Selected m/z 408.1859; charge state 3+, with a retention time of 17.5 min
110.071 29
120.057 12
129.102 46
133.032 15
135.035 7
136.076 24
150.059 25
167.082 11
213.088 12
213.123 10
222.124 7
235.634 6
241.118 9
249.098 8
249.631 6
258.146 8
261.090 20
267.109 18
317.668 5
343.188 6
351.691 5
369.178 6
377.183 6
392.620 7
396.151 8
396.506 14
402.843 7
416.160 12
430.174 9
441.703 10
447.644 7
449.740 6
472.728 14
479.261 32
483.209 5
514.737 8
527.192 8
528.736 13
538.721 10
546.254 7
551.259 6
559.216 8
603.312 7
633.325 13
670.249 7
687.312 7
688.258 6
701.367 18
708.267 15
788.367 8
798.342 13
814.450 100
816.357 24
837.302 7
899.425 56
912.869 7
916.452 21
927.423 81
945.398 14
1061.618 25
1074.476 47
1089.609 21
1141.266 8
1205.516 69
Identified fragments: 110.071 is H immonium, 136.076 is Y immonium, 150.059 is y1, 241.118 is b2-17, 249.631 is b4-17^2, 258.146 is b2, 261.090 is y2-18, 396.151 is int. EHE, 416.160 is y3, 430.174 is int. YEH, 472.728 is b7^2, 483.209 is y7^2, 527.192 is y4-18, 528.736 is b8-17^2, 538.721 is y8-18^2, 559.216 is int. EYEH, 708.267 is y5, 837.302 is y6, 927.423 is b7-17
Peptide: KEKEYEHEM
Confidence in the match: secure, 99%
Modifications: none | Chemical formula: C52H79N13O19S | Calculated monoisotopic mass: 1221.5336 Da | Precursor mass error: +1.9 ppm | Backbone bonds with an ion: 6 of 8 | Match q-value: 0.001 | Source protein: Max-binding protein MNT (MNT, Q99583) | Organism: Homo sapiens | Neutral mass: 1221.536 Da

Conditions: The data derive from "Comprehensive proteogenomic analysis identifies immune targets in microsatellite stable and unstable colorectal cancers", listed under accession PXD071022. The sample comes from Homo sapiens. Sample details: material: primary tumor tissue (large intestine); clinical group: colorectal adenocarcinoma; extract: HLA class I peptides (W6/32 immunoprecipitation). No protease step here; the peptides were measured undigested. Spectra from Orbitrap Ascend.